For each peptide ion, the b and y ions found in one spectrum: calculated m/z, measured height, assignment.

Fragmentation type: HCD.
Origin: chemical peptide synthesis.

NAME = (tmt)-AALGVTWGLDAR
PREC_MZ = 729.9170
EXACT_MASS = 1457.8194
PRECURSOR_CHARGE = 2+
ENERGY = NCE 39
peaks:
mz=246.156 intensity=999 ann=y2
mz=372.244 intensity=270 ann=b2
mz=301.207 intensity=210 ann=b1
mz=542.350 intensity=200 ann=b4
mz=175.119 intensity=170 ann=y1
mz=641.418 intensity=150 ann=b5
mz=742.466 intensity=140 ann=b6
mz=485.328 intensity=130 ann=b3
mz=974.505 intensity=60 ann=y9
mz=985.567 intensity=40 ann=b8
mz=1158.627 intensity=40 ann=y11
mz=1213.678 intensity=40 ann=b10
mz=361.183 intensity=30 ann=y3
mz=531.289 intensity=30 ann=y5
mz=717.368 intensity=30 ann=y6
mz=818.416 intensity=30 ann=y7
mz=1087.589 intensity=30 ann=y10
mz=917.484 intensity=10 ann=y8
mz=928.545 intensity=10 ann=b7
mz=1284.715 intensity=10 ann=b11

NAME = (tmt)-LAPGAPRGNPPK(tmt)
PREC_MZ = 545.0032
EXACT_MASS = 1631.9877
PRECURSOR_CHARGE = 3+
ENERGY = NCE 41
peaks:
mz=343.254 intensity=999 ann=b1
mz=610.359 intensity=739 ann=y10++
mz=376.276 intensity=699 ann=y1
mz=473.328 intensity=699 ann=y2
mz=570.381 intensity=699 ann=y3
mz=414.291 intensity=689 ann=b2
mz=639.403 intensity=619 ann=b5
mz=645.878 intensity=480 ann=y11++
mz=568.366 intensity=290 ann=b4
mz=285.694 intensity=250 ann=y3++
mz=532.314 intensity=180 ann=b9++
mz=741.446 intensity=150 ann=y5
mz=237.168 intensity=90 ann=y2++
mz=446.782 intensity=90 ann=b7++
mz=497.803 intensity=80 ann=y7++
mz=533.322 intensity=80 ann=y8++
mz=1219.711 intensity=80 ann=y10
mz=684.424 intensity=70 ann=y4
mz=580.841 intensity=60 ann=b10++
mz=561.833 intensity=50 ann=y9++
mz=475.293 intensity=30 ann=b8++
mz=994.600 intensity=30 ann=y7
mz=1122.658 intensity=30 ann=y9
mz=1290.748 intensity=30 ann=y11

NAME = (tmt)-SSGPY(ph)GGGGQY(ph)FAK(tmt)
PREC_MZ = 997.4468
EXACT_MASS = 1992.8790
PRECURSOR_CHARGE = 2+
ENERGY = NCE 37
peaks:
mz=376.276 intensity=999 ann=y1
mz=317.202 intensity=779 ann=b1
mz=404.234 intensity=739 ann=b2
mz=461.256 intensity=719 ann=b3
mz=447.313 intensity=619 ann=y2
mz=594.381 intensity=460 ann=y3
mz=1193.555 intensity=200 ann=y9
mz=837.411 intensity=180 ann=y4
mz=965.469 intensity=170 ann=y5
mz=1022.491 intensity=170 ann=y6
mz=801.338 intensity=150 ann=b5
mz=1079.512 intensity=140 ann=y7
mz=1136.534 intensity=130 ann=y8
mz=1157.483 intensity=120 ann=b10
mz=915.381 intensity=110 ann=b7
mz=858.360 intensity=100 ann=b6
mz=972.403 intensity=100 ann=b8
mz=1029.424 intensity=70 ann=b9
mz=1590.659 intensity=50 ann=y12
mz=558.308 intensity=40 ann=b4
mz=767.323 intensity=40 ann=y11++
mz=1400.512 intensity=40 ann=b11
mz=1533.638 intensity=40 ann=y11
mz=1547.581 intensity=30 ann=b12
mz=1618.618 intensity=30 ann=b13
mz=839.349 intensity=20 ann=y13++

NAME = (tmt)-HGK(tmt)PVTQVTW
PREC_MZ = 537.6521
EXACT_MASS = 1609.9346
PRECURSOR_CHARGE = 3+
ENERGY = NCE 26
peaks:
mz=653.406 intensity=999 ann=b8++
mz=603.872 intensity=896 ann=b7++
mz=703.930 intensity=689 ann=b9++
mz=306.145 intensity=344 ann=y2
mz=205.097 intensity=241 ann=y1
mz=539.842 intensity=138 ann=b6++
mz=489.318 intensity=103 ann=b5++
mz=391.258 intensity=69 ann=b3++

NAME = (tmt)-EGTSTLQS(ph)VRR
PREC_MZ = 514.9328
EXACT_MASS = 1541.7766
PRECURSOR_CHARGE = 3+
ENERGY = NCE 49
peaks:
mz=175.119 intensity=999 ann=y1
mz=517.282 intensity=529 ann=b3
mz=604.314 intensity=519 ann=b4
mz=416.234 intensity=390 ann=b2
mz=359.213 intensity=320 ann=b1
mz=705.362 intensity=230 ann=b5
mz=331.220 intensity=180 ann=y2
mz=215.648 intensity=70 ann=y3++
mz=166.114 intensity=30 ann=y2++
mz=430.288 intensity=30 ann=y3

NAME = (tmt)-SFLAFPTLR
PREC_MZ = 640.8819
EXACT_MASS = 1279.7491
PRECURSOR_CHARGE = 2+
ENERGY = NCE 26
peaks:
mz=795.460 intensity=999 ann=b5
mz=175.119 intensity=849 ann=y1
mz=648.392 intensity=569 ann=b4
mz=964.561 intensity=400 ann=y8
mz=633.372 intensity=350 ann=y5
mz=577.355 intensity=340 ann=b3
mz=317.202 intensity=330 ann=b1
mz=993.561 intensity=320 ann=b7
mz=704.409 intensity=300 ann=y6
mz=817.493 intensity=300 ann=y7
mz=464.271 intensity=250 ann=b2
mz=486.303 intensity=240 ann=y4
mz=1106.645 intensity=240 ann=b8
mz=288.203 intensity=90 ann=y2

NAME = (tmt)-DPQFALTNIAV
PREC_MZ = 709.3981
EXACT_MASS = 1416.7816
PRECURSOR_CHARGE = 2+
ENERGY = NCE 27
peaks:
mz=788.414 intensity=999 ann=b5
mz=901.498 intensity=681 ann=b6
mz=1116.589 intensity=659 ann=b8
mz=717.377 intensity=341 ann=b4
mz=1002.546 intensity=250 ann=b7
mz=570.308 intensity=204 ann=b3
mz=189.123 intensity=136 ann=y2
mz=345.197 intensity=114 ann=b1
mz=302.207 intensity=68 ann=y3
mz=1229.673 intensity=68 ann=b9
mz=416.250 intensity=45 ann=y4
mz=517.298 intensity=45 ann=y5
mz=118.086 intensity=23 ann=y1

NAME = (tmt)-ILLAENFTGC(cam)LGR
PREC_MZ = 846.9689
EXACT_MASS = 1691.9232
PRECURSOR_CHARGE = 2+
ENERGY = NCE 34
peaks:
mz=343.254 intensity=999 ann=b1
mz=1350.683 intensity=859 ann=y12
mz=456.338 intensity=759 ann=b2
mz=1237.599 intensity=500 ann=y11
mz=569.422 intensity=470 ann=b3
mz=1124.515 intensity=470 ann=y10
mz=924.436 intensity=290 ann=y8
mz=640.460 intensity=250 ann=b4
mz=1053.478 intensity=250 ann=y9
mz=175.119 intensity=240 ann=y1
mz=769.502 intensity=220 ann=b5
mz=883.545 intensity=150 ann=b6
mz=562.277 intensity=140 ann=y5
mz=1030.613 intensity=130 ann=b7
mz=810.393 intensity=100 ann=y7
mz=1518.819 intensity=100 ann=b12
mz=663.324 intensity=80 ann=y6
mz=1131.661 intensity=80 ann=b8
mz=232.140 intensity=60 ann=y2
mz=1348.713 intensity=60 ann=b10
mz=345.224 intensity=50 ann=y3
mz=505.255 intensity=50 ann=y4

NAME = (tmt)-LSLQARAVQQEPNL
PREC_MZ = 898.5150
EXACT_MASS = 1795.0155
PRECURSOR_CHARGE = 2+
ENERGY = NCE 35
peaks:
mz=343.198 intensity=999 ann=y3
mz=727.420 intensity=869 ann=b11++
mz=343.254 intensity=549 ann=b1
mz=1453.832 intensity=420 ann=b11
mz=662.899 intensity=390 ann=b10++
mz=430.286 intensity=380 ann=b2
mz=246.145 intensity=340 ann=y2
mz=671.429 intensity=270 ann=b4
mz=832.968 intensity=240 ann=b13++
mz=598.869 intensity=230 ann=b9++
mz=543.370 intensity=190 ann=b3
mz=775.946 intensity=120 ann=b12++
mz=742.466 intensity=110 ann=b5
mz=1196.731 intensity=110 ann=b9
mz=1068.673 intensity=100 ann=b8
mz=534.840 intensity=90 ann=b8++
mz=1324.790 intensity=90 ann=b10
mz=1125.601 intensity=80 ann=y10
mz=1253.660 intensity=80 ann=y11
mz=472.240 intensity=40 ann=y4
mz=1366.744 intensity=40 ann=y12
mz=485.306 intensity=30 ann=b7++
mz=969.604 intensity=30 ann=b7
mz=1054.564 intensity=30 ann=y9

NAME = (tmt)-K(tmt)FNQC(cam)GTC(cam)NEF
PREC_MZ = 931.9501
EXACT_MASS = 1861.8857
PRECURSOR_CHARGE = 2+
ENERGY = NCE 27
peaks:
mz=849.411 intensity=999 ann=b10++
mz=784.889 intensity=470 ann=b9++
mz=727.868 intensity=230 ann=b8++
mz=587.428 intensity=160 ann=b1
mz=647.853 intensity=160 ann=b7++
mz=976.598 intensity=90 ann=b4
mz=568.818 intensity=80 ann=b5++
mz=848.539 intensity=80 ann=b3
mz=597.329 intensity=60 ann=b6++
mz=734.497 intensity=60 ann=b2
mz=1294.698 intensity=60 ann=b7
mz=569.202 intensity=50 ann=y4
mz=1136.629 intensity=40 ann=b5
mz=166.086 intensity=30 ann=y1
mz=887.302 intensity=30 ann=y7
mz=1193.650 intensity=30 ann=b6
mz=1454.729 intensity=20 ann=b8
mz=409.172 intensity=10 ann=y3
mz=1015.361 intensity=10 ann=y8

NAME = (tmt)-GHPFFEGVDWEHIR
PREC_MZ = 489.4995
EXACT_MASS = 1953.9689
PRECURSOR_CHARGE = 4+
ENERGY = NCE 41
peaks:
mz=424.251 intensity=999 ann=b2
mz=425.262 intensity=500 ann=y3
mz=287.192 intensity=340 ann=b1
mz=175.119 intensity=260 ann=y1
mz=554.305 intensity=240 ann=y4
mz=740.384 intensity=230 ann=y5
mz=288.203 intensity=190 ann=y2
mz=334.690 intensity=160 ann=b4++
mz=855.411 intensity=160 ann=y6
mz=408.224 intensity=130 ann=b5++
mz=1011.501 intensity=100 ann=y8
mz=501.256 intensity=90 ann=b7++
mz=668.372 intensity=90 ann=b4
mz=213.135 intensity=80 ann=y3++
mz=212.629 intensity=60 ann=b2++
mz=261.155 intensity=60 ann=b3++
mz=472.745 intensity=50 ann=b6++
mz=1140.543 intensity=50 ann=y9
mz=428.209 intensity=20 ann=y6++
mz=954.479 intensity=20 ann=y7
mz=370.696 intensity=10 ann=y5++
mz=608.303 intensity=10 ann=b9++
mz=815.440 intensity=10 ann=b5
mz=1001.504 intensity=10 ann=b7
mz=1287.612 intensity=10 ann=y10

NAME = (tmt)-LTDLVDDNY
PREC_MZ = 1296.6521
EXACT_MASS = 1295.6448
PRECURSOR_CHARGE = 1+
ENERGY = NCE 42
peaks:
mz=559.329 intensity=999 ann=b3
mz=343.254 intensity=190 ann=b1
mz=444.302 intensity=90 ann=b2
mz=672.413 intensity=80 ann=b4
mz=771.481 intensity=20 ann=b5
mz=886.508 intensity=20 ann=b6
mz=1001.535 intensity=10 ann=b7